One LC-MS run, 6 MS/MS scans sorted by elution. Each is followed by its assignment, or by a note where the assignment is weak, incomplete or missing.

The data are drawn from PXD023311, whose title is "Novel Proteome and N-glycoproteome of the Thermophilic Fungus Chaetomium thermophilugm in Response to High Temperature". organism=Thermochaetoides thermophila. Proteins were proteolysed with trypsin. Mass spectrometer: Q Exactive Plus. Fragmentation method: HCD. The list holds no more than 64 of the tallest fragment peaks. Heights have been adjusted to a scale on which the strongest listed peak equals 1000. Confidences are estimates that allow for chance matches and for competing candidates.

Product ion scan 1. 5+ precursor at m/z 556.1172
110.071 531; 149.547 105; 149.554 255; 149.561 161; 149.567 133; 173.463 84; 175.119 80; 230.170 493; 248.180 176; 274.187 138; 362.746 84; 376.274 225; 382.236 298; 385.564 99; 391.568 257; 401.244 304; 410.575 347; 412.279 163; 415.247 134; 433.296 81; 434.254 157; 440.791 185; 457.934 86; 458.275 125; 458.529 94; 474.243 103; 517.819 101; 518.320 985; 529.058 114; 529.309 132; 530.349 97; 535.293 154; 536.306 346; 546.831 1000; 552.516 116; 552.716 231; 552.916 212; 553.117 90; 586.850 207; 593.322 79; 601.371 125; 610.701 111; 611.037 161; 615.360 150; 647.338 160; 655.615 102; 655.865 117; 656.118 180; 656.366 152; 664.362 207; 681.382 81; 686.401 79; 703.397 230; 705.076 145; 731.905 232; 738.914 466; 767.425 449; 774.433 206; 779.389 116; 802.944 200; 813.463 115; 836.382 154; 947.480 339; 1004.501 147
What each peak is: 376.274 = y1; 536.306 = y2; 664.362 = y3; 779.389 = y4; 947.480 = y6; 474.243 = y6++; 703.397 = y8++; 738.914 = y9++; 774.433 = y10++; 362.746 = b2++; 412.279 = b3++; 518.320 = b5++; 615.360 = b6++; 410.575 = b6+++; 434.254 = b7+++; 686.401 = b8++; 457.934 = b8+++; 610.701 = b10+++; 705.076 = b13+++; 647.338 = y3-NH3; 552.516 = precursor-H2O^5; 552.716 = precursor-NH3^5; 530.349 = internal ATK(tmt); 110.071 = imm H; 230.170 = intact tag; 552.916 = precursor-NH3^5 iso1; 553.117 = precursor-NH3^5 iso2; 611.037 = b10+++ iso1
Shortlist:
1. (tmt)-HK(tmt)VPDH(cam)AATK(tmt)PADQC(cam)K(tmt) (low)
2. (tmt)-HK(tmt)VPD(cam)HAATK(tmt)PADQC(cam)K(tmt) (very low)
3. (tmt)-H(cam)K(tmt)VPDHAATK(tmt)PADQC(cam)K(tmt) (very low)
The fragments leave the site open.

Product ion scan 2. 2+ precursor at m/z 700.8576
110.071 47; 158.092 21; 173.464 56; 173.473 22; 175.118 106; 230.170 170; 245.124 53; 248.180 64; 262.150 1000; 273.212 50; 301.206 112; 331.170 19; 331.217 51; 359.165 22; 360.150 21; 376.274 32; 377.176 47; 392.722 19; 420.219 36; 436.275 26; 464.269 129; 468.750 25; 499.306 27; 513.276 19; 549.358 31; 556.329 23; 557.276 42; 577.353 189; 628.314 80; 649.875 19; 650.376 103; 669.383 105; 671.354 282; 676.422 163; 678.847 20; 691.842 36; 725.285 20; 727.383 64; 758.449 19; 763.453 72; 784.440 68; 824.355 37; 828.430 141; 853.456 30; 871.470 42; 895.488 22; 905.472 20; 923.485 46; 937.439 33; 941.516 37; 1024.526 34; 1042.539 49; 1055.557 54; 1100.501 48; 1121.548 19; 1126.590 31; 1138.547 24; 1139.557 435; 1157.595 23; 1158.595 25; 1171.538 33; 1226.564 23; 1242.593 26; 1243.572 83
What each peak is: 175.118 = y1; 262.150 = y2; 377.176 = y3; 725.285 = y6; 824.355 = y7; 937.439 = y8; 1100.501 = y9; 301.206 = b1; 464.269 = b2; 577.353 = b3; 676.422 = b4; 763.453 = b5; 923.485 = b6; 1024.526 = b7; 1139.557 = b8; 158.092 = y1-NH3; 245.124 = y2-NH3; 359.165 = y3-H2O; 360.150 = y3-NH3; 905.472 = b6-H2O; 1121.548 = b8-H2O; 273.212 = a1; 436.275 = a2; 549.358 = a3; 895.488 = a6; 691.842 = precursor-H2O++; 230.170 = intact tag
Shortlist:
1. (tmt)-AYLVSC(cam)TN(deam)SR (very high)
Chemical formula: C56[13C]4H98N15[15N]O20S | Bonds covered: 9 of 9

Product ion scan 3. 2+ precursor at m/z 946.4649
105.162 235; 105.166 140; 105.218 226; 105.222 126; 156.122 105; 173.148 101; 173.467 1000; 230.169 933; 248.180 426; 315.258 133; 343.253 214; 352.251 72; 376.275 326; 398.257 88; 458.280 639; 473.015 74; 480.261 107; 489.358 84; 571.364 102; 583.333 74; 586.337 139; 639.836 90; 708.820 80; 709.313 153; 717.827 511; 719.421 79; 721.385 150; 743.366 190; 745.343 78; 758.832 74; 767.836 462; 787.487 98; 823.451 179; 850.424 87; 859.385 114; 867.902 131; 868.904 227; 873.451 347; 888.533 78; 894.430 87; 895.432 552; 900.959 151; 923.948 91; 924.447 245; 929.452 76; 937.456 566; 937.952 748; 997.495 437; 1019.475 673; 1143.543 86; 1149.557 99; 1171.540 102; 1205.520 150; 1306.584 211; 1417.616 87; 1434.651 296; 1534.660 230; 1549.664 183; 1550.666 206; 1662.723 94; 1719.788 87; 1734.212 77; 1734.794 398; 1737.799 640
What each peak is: 376.275 = y1; 721.385 = y4; 850.424 = y5; 997.495 = y6; 1306.584 = y9; 1434.651 = y10; 717.827 = y10++; 1549.664 = y11; 343.253 = b1; 458.280 = b2; 586.337 = b3; 895.432 = b6; 1171.540 = b8; 1417.616 = y10-NH3; 708.820 = y10-H2O++; 709.313 = y10-NH3++; 315.258 = a1; 1143.543 = a8; 937.456 = precursor-H2O++; 937.952 = precursor-NH3++; 230.169 = intact tag; 1550.666 = y11 iso1
Shortlist:
1. (tmt)-LDQTADFEC(cam)GQK(tmt) and a sodium ion in place of a proton (+21.982 Da), position not fixed by the fragments (high)

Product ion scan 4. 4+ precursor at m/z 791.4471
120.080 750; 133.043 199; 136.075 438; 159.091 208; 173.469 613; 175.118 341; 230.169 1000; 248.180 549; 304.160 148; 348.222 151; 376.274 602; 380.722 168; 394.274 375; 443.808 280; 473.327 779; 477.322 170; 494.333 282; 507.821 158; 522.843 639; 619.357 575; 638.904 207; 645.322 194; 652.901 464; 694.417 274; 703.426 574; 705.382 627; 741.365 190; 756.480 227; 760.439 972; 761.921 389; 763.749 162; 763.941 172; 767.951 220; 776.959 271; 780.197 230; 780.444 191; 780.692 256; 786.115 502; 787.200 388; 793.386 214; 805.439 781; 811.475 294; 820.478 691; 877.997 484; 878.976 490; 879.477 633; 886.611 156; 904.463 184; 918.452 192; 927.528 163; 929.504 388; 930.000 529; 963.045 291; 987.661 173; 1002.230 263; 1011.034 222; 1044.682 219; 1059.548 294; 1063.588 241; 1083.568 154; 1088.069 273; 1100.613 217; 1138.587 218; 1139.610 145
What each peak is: 175.118 = y1; 348.222 = y3++; 619.357 = y9++; 705.382 = y11++; 761.921 = y12++; 805.439 = y13++; 878.976 = y14++; 929.504 = y15++; 1011.034 = y16++; 1059.548 = y17++; 1088.069 = y18++; 1138.587 = y19++; 394.274 = b3++; 886.611 = b4; 443.808 = b4++; 987.661 = b5; 494.333 = b5++; 1044.682 = b6; 522.843 = b6++; 652.901 = b8++; 703.426 = b9++; 776.959 = b10++; 820.478 = b11++; 963.045 = b14++; 694.417 = b9-H2O++; 767.951 = b10-H2O++; 811.475 = b11-H2O++; 120.080 = imm F; 136.075 = imm Y; 230.169 = intact tag; 879.477 = y14++ iso1; 930.000 = y15++ iso1
Shortlist:
1. (tmt)-K(tmt)VTVTGPYTFSIGDVSGLGEYK(tmt)R at M+1 (very high)
Chemical formula: C136[13C]12H236N31[15N]3O41 | Bonds covered: 13 of 22

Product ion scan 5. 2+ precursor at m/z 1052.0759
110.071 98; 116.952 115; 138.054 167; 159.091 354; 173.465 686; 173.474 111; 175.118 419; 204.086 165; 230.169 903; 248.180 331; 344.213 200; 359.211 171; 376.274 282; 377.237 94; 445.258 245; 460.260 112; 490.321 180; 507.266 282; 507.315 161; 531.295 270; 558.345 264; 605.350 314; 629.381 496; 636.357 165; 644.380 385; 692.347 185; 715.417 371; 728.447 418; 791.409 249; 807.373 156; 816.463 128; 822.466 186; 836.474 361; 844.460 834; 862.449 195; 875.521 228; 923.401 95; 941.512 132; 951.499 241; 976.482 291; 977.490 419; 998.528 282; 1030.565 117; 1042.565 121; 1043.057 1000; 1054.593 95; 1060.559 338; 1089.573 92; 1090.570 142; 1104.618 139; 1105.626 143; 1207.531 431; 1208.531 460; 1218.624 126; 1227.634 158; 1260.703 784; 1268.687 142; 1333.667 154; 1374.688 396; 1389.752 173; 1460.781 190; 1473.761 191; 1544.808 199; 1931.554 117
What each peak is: 175.118 = y1; 998.528 = y9; 1227.634 = y11; 1374.688 = y12; 1473.761 = y13; 1544.808 = y14; 344.213 = b1; 445.258 = b2; 558.345 = b3; 629.381 = b4; 728.447 = b5; 875.521 = b6; 1104.618 = b8; 1042.565 = precursor-H2O++; 1043.057 = precursor-NH3++; 230.169 = intact tag; 1105.626 = b8 iso1
Shortlist:
1. (tmt)-NTLAVFTQPNLGEVVDR at M+1 (very high)
Chemical formula: C90[13C]4H153N24[15N]O29 | Bonds covered: 8 of 16

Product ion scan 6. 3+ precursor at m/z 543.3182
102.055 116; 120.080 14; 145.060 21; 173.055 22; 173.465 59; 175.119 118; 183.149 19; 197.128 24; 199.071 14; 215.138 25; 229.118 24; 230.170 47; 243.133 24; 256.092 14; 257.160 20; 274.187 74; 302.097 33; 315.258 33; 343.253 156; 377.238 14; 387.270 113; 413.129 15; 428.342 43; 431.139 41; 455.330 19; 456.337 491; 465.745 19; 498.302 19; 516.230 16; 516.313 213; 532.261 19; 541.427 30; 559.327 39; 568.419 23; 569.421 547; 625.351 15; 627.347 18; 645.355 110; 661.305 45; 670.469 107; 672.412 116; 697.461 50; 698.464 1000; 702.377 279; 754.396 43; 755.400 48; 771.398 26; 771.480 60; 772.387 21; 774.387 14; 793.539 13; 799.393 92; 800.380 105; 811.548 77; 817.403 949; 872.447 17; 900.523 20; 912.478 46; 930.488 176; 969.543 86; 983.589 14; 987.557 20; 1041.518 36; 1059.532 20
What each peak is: 175.119 = y1; 274.187 = y2; 387.270 = y3; 516.313 = y4; 645.355 = y5; 702.377 = y6; 817.403 = y7; 930.488 = y8; 465.745 = y8++; 1059.532 = y9; 343.253 = b1; 456.337 = b2; 569.421 = b3; 698.464 = b4; 811.548 = b5; 983.589 = b7; 257.160 = y2-NH3; 498.302 = y4-H2O; 627.347 = y5-H2O; 799.393 = y7-H2O; 800.380 = y7-NH3; 912.478 = y8-H2O; 1041.518 = y9-H2O; 793.539 = b5-H2O; 315.258 = a1; 428.342 = a2; 541.427 = a3; 670.469 = a4; 145.060 = internal N(deam)G-CO; 173.055 = internal N(deam)G; 215.138 = internal LE-CO; 229.118 = internal LN(deam); 243.133 = internal LE; 302.097 = internal N(deam)GE; 431.139 = internal N(deam)GEE; 102.055 = imm E; 230.170 = intact tag
Shortlist:
1. (tmt)-LILELN(deam)GEEIVR (very high)
Chemical formula: C70[13C]4H127N16[15N]O23 | Bonds covered: 11 of 11